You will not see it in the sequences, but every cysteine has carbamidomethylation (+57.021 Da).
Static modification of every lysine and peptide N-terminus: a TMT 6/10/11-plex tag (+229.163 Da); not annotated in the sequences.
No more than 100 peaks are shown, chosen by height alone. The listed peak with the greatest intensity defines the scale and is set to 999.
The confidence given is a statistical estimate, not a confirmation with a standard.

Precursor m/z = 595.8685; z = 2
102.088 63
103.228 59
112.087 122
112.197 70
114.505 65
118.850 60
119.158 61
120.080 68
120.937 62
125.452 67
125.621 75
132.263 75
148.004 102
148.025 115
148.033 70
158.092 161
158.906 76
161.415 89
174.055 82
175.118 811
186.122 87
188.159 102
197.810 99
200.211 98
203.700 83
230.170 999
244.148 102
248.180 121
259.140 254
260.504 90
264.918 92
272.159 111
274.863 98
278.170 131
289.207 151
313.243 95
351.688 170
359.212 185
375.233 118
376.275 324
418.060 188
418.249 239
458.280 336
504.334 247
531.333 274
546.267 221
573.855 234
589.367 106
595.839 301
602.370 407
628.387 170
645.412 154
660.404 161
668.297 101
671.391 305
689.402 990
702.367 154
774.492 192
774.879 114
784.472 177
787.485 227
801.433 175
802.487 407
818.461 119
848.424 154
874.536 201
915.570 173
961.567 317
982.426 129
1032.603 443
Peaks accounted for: 112.087 immonium R-17, 158.092 y1-17, 175.118 y1, 230.170 whole tag, 259.140 y2-17, 272.159 internal IAS, 289.207 a1, 418.249 b2, 531.333 b3, 589.367 y5, 602.370 b4, 660.404 y6, 671.391 b5-18, 689.402 b5, 774.492 a6, 784.472 b6-18, 802.487 b6, 874.536 y8, 915.570 b7
Best candidate: STIASLITR
Assignment confidence: 99%
Also possible: none close
Elemental formula: C49[13C]4H96N13[15N]O16; Share of listed intensity explained: 47%; Cleavages seen: 8 of 8; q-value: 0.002; Stretches of unproven order: none

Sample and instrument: The peptides come from proteins digested with trypsin. MS/MS acquired on Orbitrap Fusion Lumos.